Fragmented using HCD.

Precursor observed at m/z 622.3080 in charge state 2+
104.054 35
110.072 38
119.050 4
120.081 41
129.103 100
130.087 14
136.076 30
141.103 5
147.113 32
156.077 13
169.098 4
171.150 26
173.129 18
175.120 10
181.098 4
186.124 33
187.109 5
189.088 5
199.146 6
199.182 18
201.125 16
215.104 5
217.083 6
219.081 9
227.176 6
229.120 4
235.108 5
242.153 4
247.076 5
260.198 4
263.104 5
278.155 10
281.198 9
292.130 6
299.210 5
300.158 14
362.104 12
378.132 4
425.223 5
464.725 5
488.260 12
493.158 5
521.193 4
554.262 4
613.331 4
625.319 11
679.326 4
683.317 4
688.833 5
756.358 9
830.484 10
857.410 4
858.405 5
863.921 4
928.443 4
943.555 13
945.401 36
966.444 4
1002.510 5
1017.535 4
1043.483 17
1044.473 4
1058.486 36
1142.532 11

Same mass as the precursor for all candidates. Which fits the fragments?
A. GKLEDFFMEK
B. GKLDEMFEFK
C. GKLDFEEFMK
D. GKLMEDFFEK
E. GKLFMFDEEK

Answer: C, GKLDFEEFMK. b and y ions with a match: 6 for A, 5 for B, 10 for C, 5 for D and 5 for E.

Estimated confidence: 0.99
Peak annotations:
- 104.054: imm M
- 120.081: imm F
- 129.103: y1-18
- 130.087: y1-17
- 147.113: y1
- 169.098: b2-17
- 186.124: b2
- 278.155: y2
- 281.198: b3-18
- 299.210: b3
- 425.223: y3
- 521.193: int DFEE
- 554.262: y4
- 683.317: y5
- 945.401: y7
- 966.444: b8
- 1058.486: y8